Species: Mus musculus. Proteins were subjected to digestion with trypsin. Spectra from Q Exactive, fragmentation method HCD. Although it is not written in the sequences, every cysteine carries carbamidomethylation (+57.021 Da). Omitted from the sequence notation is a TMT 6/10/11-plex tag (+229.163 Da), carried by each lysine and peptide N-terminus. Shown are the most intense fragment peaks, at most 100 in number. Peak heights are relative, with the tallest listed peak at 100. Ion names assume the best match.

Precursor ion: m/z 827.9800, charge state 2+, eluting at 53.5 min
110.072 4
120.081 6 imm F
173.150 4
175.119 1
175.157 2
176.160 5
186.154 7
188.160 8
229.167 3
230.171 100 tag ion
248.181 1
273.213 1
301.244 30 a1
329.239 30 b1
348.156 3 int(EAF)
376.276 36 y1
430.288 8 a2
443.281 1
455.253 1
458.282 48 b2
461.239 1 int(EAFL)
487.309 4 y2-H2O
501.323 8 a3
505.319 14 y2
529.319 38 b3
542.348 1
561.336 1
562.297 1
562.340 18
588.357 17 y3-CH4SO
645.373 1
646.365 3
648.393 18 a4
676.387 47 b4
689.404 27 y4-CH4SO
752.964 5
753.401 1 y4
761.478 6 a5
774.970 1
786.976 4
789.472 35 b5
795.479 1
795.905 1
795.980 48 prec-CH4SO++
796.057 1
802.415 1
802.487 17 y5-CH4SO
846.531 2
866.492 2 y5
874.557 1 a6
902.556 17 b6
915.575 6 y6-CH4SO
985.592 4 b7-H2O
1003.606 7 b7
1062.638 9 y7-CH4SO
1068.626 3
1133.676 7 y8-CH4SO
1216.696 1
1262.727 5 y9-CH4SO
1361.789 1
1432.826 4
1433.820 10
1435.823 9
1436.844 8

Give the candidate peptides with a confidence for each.
VEAFLITM(+15.99)EK, probability 99%